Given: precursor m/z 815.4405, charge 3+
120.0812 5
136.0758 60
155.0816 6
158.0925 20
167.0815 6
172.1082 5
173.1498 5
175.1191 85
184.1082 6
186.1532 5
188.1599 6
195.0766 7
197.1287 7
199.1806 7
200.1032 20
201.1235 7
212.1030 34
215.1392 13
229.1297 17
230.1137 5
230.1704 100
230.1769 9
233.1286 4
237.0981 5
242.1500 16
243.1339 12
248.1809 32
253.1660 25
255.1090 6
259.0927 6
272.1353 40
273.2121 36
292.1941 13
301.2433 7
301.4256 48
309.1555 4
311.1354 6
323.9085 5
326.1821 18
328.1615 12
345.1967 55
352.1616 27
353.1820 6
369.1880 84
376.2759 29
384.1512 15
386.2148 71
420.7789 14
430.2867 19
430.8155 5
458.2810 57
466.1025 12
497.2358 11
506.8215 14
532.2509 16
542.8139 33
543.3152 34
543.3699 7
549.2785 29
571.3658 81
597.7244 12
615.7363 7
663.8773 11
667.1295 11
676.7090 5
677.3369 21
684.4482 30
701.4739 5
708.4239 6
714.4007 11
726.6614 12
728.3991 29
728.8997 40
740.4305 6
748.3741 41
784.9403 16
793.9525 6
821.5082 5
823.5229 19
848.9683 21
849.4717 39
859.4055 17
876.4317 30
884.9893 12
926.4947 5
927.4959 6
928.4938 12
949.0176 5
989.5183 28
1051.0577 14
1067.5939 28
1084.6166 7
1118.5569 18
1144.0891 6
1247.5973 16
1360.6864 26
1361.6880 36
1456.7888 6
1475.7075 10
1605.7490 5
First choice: (tmt)-DIILREDLEELQAQYPNR
ID confidence: 0.99
PTMs: a TMT 6/10/11-plex tag on the N-terminus; Molecular formula: C104[13C]4H175N28[15N]O35; Precursor error: +3.5 ppm; Share of listed intensity explained: 71%; Cleavages seen: 16 of 17; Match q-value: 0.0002; Taxon: Mus musculus; Order not shown by the fragments: P16-N17
Fragment assignments: whole tag (230.1704) | y1 (175.1191) | y3-NH3 (369.1880) | b3 (571.3658) | y3 (386.2148) | imm. Y (136.0758) | b2 (458.2810) | b1 (345.1967) | y6 (748.3741) | y2-NH3 (272.1353) | b10(2+) M+1 (728.8997) | b12(2+) M+1 (849.4717) | y11 M+1 (1361.6880) | internal-PN (212.1030) | b7(2+) M+1 (543.3152) | b7(2+) (542.8139) | y7 (876.4317) | b4 (684.4482) | y4 (549.2785) | b10(2+) (728.3991) | b7-NH3 (1067.5939) | y8 (989.5183) | y11 (1360.6864) | b12(2+) (848.9683) | y5 (677.3369) | y1-NH3 (158.0925) | internal-QA (200.1032) | a2 (430.2867) | b5-NH3 (823.5229) | y9 (1118.5569) | y7-NH3 (859.4055) | b11(2+) (784.9403) | y10 (1247.5973) | y4-NH3 (532.2509) | internal-LQ (242.1500) | b5(2+) (420.7789) | internal-LE-CO (215.1392) | internal-LE (243.1339) | internal-QAQ (328.1615) | b9(2+) (663.8773) | y12 (1475.7075) | a3 (543.3699) | b7 (1084.6166) | internal-PN-CO (184.1082) | internal-EE (259.0927) | internal-QA-CO (172.1082)

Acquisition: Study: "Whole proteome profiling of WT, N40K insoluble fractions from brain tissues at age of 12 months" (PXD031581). Source species: Mus musculus. Experimental condition: run type: fraction series; material: hippocampus; time: 12 months of age; extract: RIPA-insoluble fraction (8 M urea, 2% SDS); tmt mix: wild type and N40K transgenic; fraction: 33. Digestion enzyme: trypsin. The measurements used Q Exactive HF as the mass spectrometer and HCD for fragmentation.